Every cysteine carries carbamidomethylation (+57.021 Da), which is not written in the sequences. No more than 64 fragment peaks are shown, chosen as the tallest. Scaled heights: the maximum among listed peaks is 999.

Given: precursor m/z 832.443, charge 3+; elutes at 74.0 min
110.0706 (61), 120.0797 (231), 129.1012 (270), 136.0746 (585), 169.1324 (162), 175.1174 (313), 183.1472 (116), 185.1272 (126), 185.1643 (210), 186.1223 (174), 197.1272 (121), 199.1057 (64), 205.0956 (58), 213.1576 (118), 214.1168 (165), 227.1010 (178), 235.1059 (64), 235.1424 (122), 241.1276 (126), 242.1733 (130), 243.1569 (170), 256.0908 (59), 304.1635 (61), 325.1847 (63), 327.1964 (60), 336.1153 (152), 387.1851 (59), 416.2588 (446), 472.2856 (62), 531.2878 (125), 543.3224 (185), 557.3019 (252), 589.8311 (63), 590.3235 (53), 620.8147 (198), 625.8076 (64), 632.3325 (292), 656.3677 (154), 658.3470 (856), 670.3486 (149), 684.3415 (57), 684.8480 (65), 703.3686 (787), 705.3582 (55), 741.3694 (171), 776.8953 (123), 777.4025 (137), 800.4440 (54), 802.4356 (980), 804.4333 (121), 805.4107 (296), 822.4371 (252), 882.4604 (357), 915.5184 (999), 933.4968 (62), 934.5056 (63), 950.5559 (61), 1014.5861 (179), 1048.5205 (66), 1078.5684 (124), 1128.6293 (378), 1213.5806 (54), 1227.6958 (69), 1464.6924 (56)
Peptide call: TRTLADFKDGYVNVLVATDVAAR
Chance of being right: 0.99
Modified residues: none; Chemical formula: C110H179N31O35; Protein: ATP-dependent RNA helicase (SCO4096, Q9RKJ0); Protein positions: 340-362; Taxon: Streptomyces coelicolor; Measured neutral mass: 2494.307 Da
Fragment ions: 120.0797 is immonium F | 136.0746 is immonium Y | 175.1174 is y1 | 185.1272 is internal LA | 185.1643 is internal VL-28 | 186.1223 is internal VN-28 | 213.1576 is internal VL | 214.1168 is internal VN | 241.1276 is b2-17 | 336.1153 is internal DGY | 387.1851 is internal VATD | 416.2588 is y4 | 472.2856 is b4 | 531.2878 is y5 | 543.3224 is b5 | 625.8076 is b11-18(2+) | 632.3325 is y6 | 658.3470 is b6 | 684.3415 is b12(2+) | 684.8480 is b12(2+)+i | 703.3686 is y7 | 741.3694 is b13(2+) | 802.4356 is y8 | 805.4107 is b7 | 915.5184 is y9 | 1014.5861 is y10 | 1128.6293 is y11 | 1227.6958 is y12 | 1464.6924 is b13-17

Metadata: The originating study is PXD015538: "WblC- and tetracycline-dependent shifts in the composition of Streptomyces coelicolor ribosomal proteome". The sample material stems from Streptomyces coelicolor A3(2). The sample: strain: A3(2); material: 70S ribosome fraction; genotype: wild type; treatment: untreated. The proteins underwent trypsin digestion. Mass spectrometer Q Exactive, fragmentation HCD.